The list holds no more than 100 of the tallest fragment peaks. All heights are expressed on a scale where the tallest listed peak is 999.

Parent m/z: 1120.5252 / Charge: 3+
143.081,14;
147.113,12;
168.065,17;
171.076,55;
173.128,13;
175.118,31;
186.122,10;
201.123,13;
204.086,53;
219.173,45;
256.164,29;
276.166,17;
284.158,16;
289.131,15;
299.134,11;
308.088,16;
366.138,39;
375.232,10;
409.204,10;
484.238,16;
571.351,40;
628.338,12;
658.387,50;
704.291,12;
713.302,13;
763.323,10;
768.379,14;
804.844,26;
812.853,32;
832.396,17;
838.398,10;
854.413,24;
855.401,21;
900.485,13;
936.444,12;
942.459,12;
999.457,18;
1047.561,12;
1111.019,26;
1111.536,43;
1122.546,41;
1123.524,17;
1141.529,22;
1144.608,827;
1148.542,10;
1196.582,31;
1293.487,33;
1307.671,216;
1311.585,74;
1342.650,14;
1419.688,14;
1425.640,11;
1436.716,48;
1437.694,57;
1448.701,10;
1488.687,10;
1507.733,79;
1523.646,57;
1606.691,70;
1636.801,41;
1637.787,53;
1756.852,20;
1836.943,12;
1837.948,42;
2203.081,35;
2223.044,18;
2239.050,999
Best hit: C[+57.0215]KPEDTAC[+57.0215]M[+15.9949]TTLVTVEAEYPFNQSPVVTR
Chance of being right: 0.99
Mods: carbamidomethylation on C1, carbamidomethylation on C8 and oxidation on M9
Chemical formula: C143H227N37O50S3
Theoretical neutral mass: 3358.5520 Da
Error: +0.5 ppm
Share of listed intensity explained: 45%
Bond coverage: 15 of 28
Protein's organism: Homo sapiens
Measured neutral mass: 3358.554 Da
Labelled peaks: int VT-CO 173.128, y1 175.118, int VT 201.123, y2 276.166, int SPV 284.158, b2 289.131, y3 375.232, y5 571.351, y6 658.387, b12-NH3 2+ 704.291, b14 2+ 812.853, y8 900.485, y9 1047.561, y10 1144.608, b11-H2O 1293.487, y11 1307.671, y12-NH3 1419.688, y12 1436.716, y13 1507.733, b13 1523.646, b14-H2O 1606.691, y14 1636.801

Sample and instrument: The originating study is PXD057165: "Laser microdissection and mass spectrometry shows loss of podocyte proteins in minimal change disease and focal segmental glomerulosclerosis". Sample source (organism): Homo sapiens. Sample conditions: material: kidney glomeruli (laser-microdissected, FFPE biopsy); clinical group: primary focal segmental glomerulosclerosis. Enzymatic digestion was performed using trypsin. Acquired on Q Exactive.